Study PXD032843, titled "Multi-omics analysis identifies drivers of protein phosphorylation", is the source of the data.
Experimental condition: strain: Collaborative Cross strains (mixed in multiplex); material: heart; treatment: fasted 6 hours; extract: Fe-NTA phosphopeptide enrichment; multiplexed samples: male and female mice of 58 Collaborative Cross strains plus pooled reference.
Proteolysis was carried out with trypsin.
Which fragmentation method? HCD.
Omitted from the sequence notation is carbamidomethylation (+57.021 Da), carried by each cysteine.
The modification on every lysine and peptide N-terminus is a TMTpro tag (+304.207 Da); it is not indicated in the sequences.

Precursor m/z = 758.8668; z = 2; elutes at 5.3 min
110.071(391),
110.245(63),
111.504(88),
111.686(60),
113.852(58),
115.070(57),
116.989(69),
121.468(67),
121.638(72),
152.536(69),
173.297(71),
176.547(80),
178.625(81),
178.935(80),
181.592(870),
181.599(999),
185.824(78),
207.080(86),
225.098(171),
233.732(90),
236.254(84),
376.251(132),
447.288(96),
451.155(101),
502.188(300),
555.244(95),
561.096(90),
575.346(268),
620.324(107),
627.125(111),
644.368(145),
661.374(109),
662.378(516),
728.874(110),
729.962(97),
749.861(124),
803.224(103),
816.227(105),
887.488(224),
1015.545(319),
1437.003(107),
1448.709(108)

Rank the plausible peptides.
AAQSPQQHSSGD, 0.99

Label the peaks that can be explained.
* 110.071 = imm(H)
* 376.251 = b(1)+
* 447.288 = b(2)+
* 502.188 = y(5)+
* 575.346 = b(3)+
* 620.324 = b(9)++
* 644.368 = b(4)-H2O+
* 662.378 = b(4)+
* 749.861 = parent-H2O++
* 887.488 = b(6)+
* 1015.545 = b(7)+

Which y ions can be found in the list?
y5.

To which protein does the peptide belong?
Monocarboxylate transporter 1 (Slc16a1, P53986), residues 474 to 485.